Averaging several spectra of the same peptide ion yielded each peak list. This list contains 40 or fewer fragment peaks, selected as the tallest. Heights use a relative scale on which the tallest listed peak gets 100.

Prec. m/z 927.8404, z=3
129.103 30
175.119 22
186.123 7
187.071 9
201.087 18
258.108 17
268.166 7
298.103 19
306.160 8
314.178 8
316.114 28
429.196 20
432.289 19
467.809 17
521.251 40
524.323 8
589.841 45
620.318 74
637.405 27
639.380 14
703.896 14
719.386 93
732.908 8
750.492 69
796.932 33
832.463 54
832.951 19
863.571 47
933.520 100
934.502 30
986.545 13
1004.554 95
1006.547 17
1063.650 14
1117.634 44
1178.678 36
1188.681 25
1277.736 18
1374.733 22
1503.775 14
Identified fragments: 175.119 -> y1, 186.123 -> int(GK), 187.071 -> b2, 201.087 -> int(AE), 258.108 -> int(GEA), 298.103 -> int(AED-18), 306.160 -> y2, 316.114 -> int(AED), 429.196 -> int(IAED), 521.251 -> y4, 620.318 -> y5, 719.386 -> y6, 732.908 -> b14^2, 832.463 -> y7, 832.951 -> b16^2, 933.520 -> y8, 986.545 -> y9-18, 1004.554 -> y9, 1117.634 -> y10, 1188.681 -> y11, 1374.733 -> y13, 1503.775 -> y14
First choice: (cm)-AGKPLLIIAEDVEGEALATLVVNTMR
How sure: confident
Mods: carboxymethylation on the N-terminus
Bond coverage: 14 of 25

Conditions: Derived from Escherichia coli. Fragmented by HCD.